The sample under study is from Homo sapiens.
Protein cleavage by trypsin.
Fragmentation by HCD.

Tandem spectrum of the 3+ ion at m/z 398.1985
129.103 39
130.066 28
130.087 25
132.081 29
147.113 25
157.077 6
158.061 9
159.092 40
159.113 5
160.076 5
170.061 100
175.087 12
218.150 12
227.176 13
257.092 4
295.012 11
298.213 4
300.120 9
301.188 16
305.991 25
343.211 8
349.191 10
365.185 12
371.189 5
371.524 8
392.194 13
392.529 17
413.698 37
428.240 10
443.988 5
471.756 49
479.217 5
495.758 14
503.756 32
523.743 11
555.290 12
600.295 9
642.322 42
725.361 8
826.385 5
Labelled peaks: 147.113 is y1, 218.150 is y2, 365.185 is y3, 503.756 is y9^2, 523.743 is b9^2, 129.103 is y1-H2O, 130.087 is y1-NH3, 301.188 is y3-CH4SO, 471.756 is y9-CH4SO^2, 479.217 is b8-H2O^2, 392.194 is precursor-H2O^3, 392.529 is precursor-NH3^3, 300.120 is PSD internal, 343.211 is SVR internal, 159.092 is imm W
Possible identities: {"WSVRPSDM(+15.99)AK": 0.90}
Mods: oxidation on M8
Chemical formula: C51H81N15O16S
Explained intensity: 43%
Bond coverage: 4 of 9
Residues the ladder does not order: S2-D7